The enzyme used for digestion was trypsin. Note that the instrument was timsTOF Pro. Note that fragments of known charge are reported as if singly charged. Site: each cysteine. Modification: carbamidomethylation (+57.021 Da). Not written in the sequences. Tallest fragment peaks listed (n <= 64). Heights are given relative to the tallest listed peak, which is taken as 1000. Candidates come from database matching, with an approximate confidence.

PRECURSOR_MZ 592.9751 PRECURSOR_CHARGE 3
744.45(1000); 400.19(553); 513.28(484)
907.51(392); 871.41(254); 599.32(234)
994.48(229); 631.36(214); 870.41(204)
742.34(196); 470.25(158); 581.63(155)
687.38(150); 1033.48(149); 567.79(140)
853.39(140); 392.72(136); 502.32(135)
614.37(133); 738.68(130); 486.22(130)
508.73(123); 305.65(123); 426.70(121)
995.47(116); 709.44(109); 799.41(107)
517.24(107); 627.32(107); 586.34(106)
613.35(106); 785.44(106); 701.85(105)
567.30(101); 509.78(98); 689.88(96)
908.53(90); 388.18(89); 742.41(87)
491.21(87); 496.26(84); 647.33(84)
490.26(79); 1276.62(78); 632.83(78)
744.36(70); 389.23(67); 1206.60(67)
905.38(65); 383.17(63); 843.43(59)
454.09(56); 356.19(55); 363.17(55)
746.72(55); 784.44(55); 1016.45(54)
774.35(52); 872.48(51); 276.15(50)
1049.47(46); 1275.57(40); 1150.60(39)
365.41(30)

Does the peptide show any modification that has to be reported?
Negative.

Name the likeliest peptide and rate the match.
RDQLNDQYLELLEK [confident]

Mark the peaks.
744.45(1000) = y6; 400.19(553) = b3; 513.28(484) = b4
907.51(392) = y7; 871.41(254) = n/a; 599.32(234) = n/a
994.48(229) = n/a; 631.36(214) = y5; 870.41(204) = b7
742.34(196) = b6; 470.25(158) = n/a; 581.63(155) = n/a
687.38(150) = n/a; 1033.48(149) = b8; 567.79(140) = n/a
853.39(140) = b7-NH3; 392.72(136) = n/a; 502.32(135) = y4
614.37(133) = n/a; 738.68(130) = n/a; 486.22(130) = n/a
508.73(123) = b8-NH3++; 305.65(123) = b5-NH3++; 426.70(121) = b7-H2O++
995.47(116) = n/a; 709.44(109) = n/a; 799.41(107) = n/a
517.24(107) = b8++; 627.32(107) = b5; 586.34(106) = n/a
613.35(106) = y5-H2O; 785.44(106) = n/a; 701.85(105) = n/a
567.30(101) = n/a; 509.78(98) = y8-NH3++; 689.88(96) = n/a
908.53(90) = n/a; 388.18(89) = n/a; 742.41(87) = n/a
491.21(87) = n/a; 496.26(84) = b4-NH3; 647.33(84) = n/a
490.26(79) = n/a; 1276.62(78) = n/a; 632.83(78) = y10++
744.36(70) = n/a; 389.23(67) = y3; 1206.60(67) = n/a
905.38(65) = n/a; 383.17(63) = b3-NH3; 843.43(59) = n/a
454.09(56) = n/a; 356.19(55) = internal QLN; 363.17(55) = b6-NH3++
746.72(55) = n/a; 784.44(55) = n/a; 1016.45(54) = b8-NH3
774.35(52) = n/a; 872.48(51) = n/a; 276.15(50) = y2
1049.47(46) = n/a; 1275.57(40) = b10; 1150.60(39) = y9
365.41(30) = n/a